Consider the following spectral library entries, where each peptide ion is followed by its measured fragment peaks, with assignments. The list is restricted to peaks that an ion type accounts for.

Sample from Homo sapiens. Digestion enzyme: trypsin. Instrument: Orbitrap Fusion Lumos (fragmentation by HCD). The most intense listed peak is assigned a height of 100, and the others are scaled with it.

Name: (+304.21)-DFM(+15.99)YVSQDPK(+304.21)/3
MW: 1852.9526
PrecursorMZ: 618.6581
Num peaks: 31
136.076 36 Y immonium
187.107 2 int. VS
198.087 1 int. SQ-H2O
216.098 7 int. SQ
244.093 4 int. QD
274.690 21 y2++
305.214 3 cleaved tag
331.125 10 int. SQD
350.171 1 int. YVS
387.228 1 y4-H2O++
420.242 8 b1+
451.320 20 y1+
539.315 2 a2+
548.373 100 y2+
567.310 33 b2+
650.347 10 b3-CH4SO+
663.400 13 y3+
714.345 62 b3+
774.431 3 y4-NH3+
791.457 2 y4+
813.410 11 b4-CH4SO+
849.413 9 a4+
877.408 39 b4+
878.490 12 y5+
912.478 6 b5-CH4SO+
948.482 3 a5+
976.476 12 b5+
999.510 2 b6-CH4SO+
1063.507 2 b6+
1242.596 3 b8-CH4SO+
1306.593 1 b8+
Estimated probability: 0.99

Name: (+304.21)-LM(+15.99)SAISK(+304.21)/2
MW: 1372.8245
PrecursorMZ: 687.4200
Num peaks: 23
305.215 4 cleaved tag
390.304 5 a1+
418.299 11 b1+
451.321 5 y1+
501.336 2 b2-CH4SO+
538.353 12 y2+
565.335 3 b2+
588.368 2 b3-CH4SO+
651.437 6 y3+
652.367 2 b3+
655.421 100 precursor-CH4SO++
659.406 5 b4-CH4SO+
678.414 1 precursor-H2O++
695.408 1 a4+
722.474 5 y4+
723.404 4 b4+
772.489 6 b5-CH4SO+
809.505 6 y5+
836.487 5 b5+
859.521 3 b6-CH4SO+
892.543 10 y6-CH4SO+
923.520 2 b6+
956.540 4 y6+
Estimated probability: 0.99

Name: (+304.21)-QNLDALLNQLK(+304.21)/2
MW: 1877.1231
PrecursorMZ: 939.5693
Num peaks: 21
305.214 42 cleaved tag
433.273 61 b1+
451.320 94 y1+
547.315 24 b2+
564.404 31 y2+
660.400 41 b3+
692.461 28 y3+
775.426 100 b4+
806.505 62 y4+
846.463 68 b5+
919.588 57 y5+
931.055 49 precursor-NH3++
959.547 80 b6+
1032.670 19 y6+
1072.634 60 b7+
1103.706 35 y7+
1186.672 43 b8+
1218.735 29 y8+
1314.731 50 b9+
1427.811 36 b10+
1445.867 27 y10+
Estimated probability: 0.99

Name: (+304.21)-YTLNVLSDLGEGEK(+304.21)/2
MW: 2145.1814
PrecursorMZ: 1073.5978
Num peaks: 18
305.214 53 cleaved tag
440.283 31 a1+
451.320 100 y1+
468.278 86 b1+
569.326 50 b2+
580.363 14 y2+
637.384 70 y3+
654.416 13 a3+
682.410 36 b3+
796.453 66 b4+
823.448 46 y5+
867.526 13 a5+
895.522 61 b5+
936.533 47 y6+
1008.606 30 b6+
1138.591 28 y8+
1210.664 28 b8+
1251.675 12 y9+
Estimated probability: 0.99